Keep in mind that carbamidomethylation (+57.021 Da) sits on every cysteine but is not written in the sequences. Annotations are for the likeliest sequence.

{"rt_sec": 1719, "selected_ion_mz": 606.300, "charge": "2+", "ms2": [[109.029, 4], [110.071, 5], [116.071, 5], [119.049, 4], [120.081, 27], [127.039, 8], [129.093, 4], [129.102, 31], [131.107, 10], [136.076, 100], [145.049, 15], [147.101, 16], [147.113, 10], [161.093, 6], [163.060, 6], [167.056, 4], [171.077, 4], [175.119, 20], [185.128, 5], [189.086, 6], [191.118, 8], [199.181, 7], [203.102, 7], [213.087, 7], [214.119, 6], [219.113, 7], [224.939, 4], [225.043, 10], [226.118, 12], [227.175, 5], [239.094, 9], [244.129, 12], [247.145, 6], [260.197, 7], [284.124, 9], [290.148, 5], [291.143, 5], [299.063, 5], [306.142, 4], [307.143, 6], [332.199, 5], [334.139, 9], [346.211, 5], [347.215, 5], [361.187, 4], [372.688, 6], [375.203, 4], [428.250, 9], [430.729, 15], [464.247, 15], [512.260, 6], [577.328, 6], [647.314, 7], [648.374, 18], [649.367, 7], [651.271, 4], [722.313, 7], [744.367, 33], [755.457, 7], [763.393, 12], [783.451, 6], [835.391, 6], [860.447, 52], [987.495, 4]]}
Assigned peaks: {"175.119": "y1 +R", "464.247": "y4 +STT", "577.328": "y5 +I", "648.374": "y6 +A", "763.393": "y7 +D", "860.447": "y8 +P", "430.729": "y8^2+", "512.260": "y9^2+ +Y", "189.086": "b2 +ST", "835.391": "b8", "171.077": "b2-H2O", "334.139": "b3-H2O", "161.093": "a2", "185.128": "AI internal", "203.102": "TT internal", "213.087": "PD internal", "284.124": "PDA internal", "136.076": "imm. Y"}
First choice: STYPDAISTTR
Estimated confidence: confident
PTMs: none; Explained intensity: 44%; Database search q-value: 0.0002; Protein match: Flagellar associated protein (CHLRE_12g518050v5, A0A2K3D3W4); Position in protein: 335-345; Precursor neutral mass: 1210.585 Da

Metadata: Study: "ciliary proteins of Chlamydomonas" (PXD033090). The sample was sourced from Chlamydomonas reinhardtii. Sample details: strain: 21gr (CC-1690, mt+); genotype: wild type; material: cilia. Digestion of the proteins employed trypsin. Tandem mass spectra were obtained on Q Exactive HF by means of HCD fragmentation.